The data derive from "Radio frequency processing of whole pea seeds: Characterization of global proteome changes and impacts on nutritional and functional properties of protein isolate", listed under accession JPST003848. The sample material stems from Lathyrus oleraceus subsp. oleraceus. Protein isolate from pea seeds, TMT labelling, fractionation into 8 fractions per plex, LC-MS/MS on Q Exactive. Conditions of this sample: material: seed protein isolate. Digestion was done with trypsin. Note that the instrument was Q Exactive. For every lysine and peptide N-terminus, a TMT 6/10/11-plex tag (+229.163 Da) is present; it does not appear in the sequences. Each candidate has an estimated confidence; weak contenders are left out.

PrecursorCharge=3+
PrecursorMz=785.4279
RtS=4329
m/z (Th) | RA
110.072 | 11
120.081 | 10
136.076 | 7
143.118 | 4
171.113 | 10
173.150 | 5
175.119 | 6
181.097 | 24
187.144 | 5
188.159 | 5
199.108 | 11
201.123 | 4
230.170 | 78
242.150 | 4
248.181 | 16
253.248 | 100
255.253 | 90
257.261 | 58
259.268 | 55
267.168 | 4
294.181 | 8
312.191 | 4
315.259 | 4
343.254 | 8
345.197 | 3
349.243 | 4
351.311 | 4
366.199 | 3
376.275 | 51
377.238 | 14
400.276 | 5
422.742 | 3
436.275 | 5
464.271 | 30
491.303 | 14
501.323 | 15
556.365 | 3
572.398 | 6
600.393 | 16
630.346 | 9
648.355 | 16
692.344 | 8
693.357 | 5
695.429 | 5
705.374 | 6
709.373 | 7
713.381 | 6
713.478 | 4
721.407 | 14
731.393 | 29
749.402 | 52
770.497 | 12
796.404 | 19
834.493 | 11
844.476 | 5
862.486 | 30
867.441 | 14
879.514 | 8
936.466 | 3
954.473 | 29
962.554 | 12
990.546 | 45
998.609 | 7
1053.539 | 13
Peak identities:
376.275: y1
491.303: y2
709.373: y3
796.404: y4
867.441: y5
954.473: y6
1053.539: y7
377.238: b1
464.271: b2
648.355: b4
749.402: b5
862.486: b6
990.546: b7
692.344: y3-NH3
936.466: y6-H2O
630.346: b4-H2O
731.393: b5-H2O
844.476: b6-H2O
349.243: a1
436.275: a2
721.407: a5
834.493: a6
962.554: a7
294.181: internal PTI-H2O
312.191: internal PTI
120.081: imm(F)
230.170: tag ion
Proposed peptides:
1. FSPSTLQPTIVSASW(+31.99)DK (fairly confident, 90%)
Mods: dioxidation on W15
Formula: C101[13C]8H170N22[15N]2O33
Theoretical neutral mass: 2353.2571 Da
Matched intensity: 50%
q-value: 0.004
Source protein: Guanine nucleotide-binding protein subunit beta (KIW84_070133, A0A9D4VEV3)
Location: 157-173
Protein's organism: Pisum sativum
Stretches of unproven order: P3-S4, P8-I10